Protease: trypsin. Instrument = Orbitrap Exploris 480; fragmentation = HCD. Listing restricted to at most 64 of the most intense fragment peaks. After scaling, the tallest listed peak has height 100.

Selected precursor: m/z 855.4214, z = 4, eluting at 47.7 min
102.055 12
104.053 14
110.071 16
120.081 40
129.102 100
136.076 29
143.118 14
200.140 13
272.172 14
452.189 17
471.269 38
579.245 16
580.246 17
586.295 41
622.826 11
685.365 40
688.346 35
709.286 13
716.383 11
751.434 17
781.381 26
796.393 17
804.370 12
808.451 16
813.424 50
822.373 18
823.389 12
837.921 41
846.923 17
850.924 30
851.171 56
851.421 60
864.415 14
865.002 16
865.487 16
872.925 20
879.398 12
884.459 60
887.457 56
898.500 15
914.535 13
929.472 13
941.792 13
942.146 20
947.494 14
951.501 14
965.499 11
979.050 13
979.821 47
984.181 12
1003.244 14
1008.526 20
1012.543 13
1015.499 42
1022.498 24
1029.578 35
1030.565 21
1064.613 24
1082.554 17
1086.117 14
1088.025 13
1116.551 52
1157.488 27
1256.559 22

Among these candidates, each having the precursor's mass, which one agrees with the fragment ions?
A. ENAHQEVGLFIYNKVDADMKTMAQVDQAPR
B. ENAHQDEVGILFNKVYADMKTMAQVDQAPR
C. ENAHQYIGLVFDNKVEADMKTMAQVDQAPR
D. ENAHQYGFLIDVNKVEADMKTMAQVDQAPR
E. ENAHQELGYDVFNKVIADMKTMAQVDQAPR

The answer is E. b and y ions matched to peaks: 17 for A, 16 for B, 16 for C, 16 for D and 28 for E.

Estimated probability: 0.99
Matched peaks:
| m/z | ion |
|---|---|
| 102.06 | a1 |
| 104.05 | immonium M |
| 110.07 | immonium H |
| 120.08 | immonium F |
| 136.08 | immonium Y |
| 272.17 | y2 |
| 452.19 | b4 |
| 471.27 | y4 |
| 579.25 | b10++ |
| 580.25 | b5 |
| 586.30 | y5 |
| 622.83 | y11++ |
| 685.37 | y6 |
| 688.35 | y12++ |
| 709.29 | b6 |
| 781.38 | y14++ |
| 796.39 | y7-NH3 |
| 804.37 | b7-H2O |
| 813.42 | y7 |
| 822.37 | b7 |
| 823.39 | b14++ |
| 837.92 | y15++ |
| 850.92 | p-H2O++++ |
| 851.17 | p-NH3++++ |
| 851.42 | p-NH3++++ isotope |
| 864.42 | b15-NH3++ |
| 872.93 | b15++ |
| 879.40 | b8 |
| 884.46 | y8 |
| 887.46 | y16++ |
| 929.47 | b16++ |
| 951.50 | y17++ |
| 1008.53 | y18++ |
| 1015.50 | y9 |
| 1022.50 | b18++ |
| 1088.03 | b19++ |
| 1116.55 | y10 |
| 1157.49 | b10 |
| 1256.56 | b11 |